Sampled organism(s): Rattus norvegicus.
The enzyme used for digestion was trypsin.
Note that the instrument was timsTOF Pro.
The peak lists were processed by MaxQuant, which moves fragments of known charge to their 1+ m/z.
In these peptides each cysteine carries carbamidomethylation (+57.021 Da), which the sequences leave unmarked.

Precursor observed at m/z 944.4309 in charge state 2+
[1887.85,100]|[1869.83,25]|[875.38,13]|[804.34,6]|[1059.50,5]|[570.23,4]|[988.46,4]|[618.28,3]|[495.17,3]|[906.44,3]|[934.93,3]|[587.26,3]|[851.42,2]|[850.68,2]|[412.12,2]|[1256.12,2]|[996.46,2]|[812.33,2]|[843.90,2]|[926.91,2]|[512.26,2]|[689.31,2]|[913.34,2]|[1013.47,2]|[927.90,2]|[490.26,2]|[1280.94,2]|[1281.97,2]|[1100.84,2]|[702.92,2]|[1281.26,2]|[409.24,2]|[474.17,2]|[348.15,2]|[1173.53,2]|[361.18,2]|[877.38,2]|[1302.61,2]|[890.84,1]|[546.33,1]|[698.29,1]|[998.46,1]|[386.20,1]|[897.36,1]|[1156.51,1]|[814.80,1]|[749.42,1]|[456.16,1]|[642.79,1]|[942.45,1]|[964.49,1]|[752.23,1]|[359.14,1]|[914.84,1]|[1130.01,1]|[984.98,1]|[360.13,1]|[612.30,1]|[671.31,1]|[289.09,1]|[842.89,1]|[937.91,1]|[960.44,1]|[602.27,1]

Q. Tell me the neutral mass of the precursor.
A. The calculation (m/z − 1.00728) × 2 returns 1886.847 Da.

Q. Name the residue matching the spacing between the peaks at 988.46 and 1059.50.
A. For a gap of 71.04, the match is alanine (A), with residue mass 71.04.

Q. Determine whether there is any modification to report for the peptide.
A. No, none.

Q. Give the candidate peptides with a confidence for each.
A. QCANLQNAIADAEQRGE
Confidence: secure, 99%
Alternatives: -

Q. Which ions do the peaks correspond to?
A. {"b2": 289.09, "b3": 360.13, "y3": 361.18, "b4-H2O": 456.16, "b4": 474.17, "b5-NH3": 570.23, "b5": 587.26, "y5": 618.28, "y12-NH3^2": 642.79, "y6-H2O": 671.31, "y6": 689.31, "b6-NH3": 698.29, "y7": 804.34, "b7-NH3": 812.33, "y8": 875.38, "y9": 988.46, "b9-NH3": 996.46, "b9": 1013.47, "y10": 1059.50, "y11-NH3": 1156.51, "y11": 1173.53, "precursor": 1887.85}

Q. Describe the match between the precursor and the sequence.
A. Calculated m/z: 944.4343; error: -3.6 ppm.

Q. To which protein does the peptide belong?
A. Keratin, type II cytoskeletal 5 (KRT5, P13647, Homo sapiens), residues 406 to 422.

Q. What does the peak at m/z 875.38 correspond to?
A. The ion at m/z 875.38 is y8, corresponding to the last 8 residues (ADAEQRGE), charge 1+.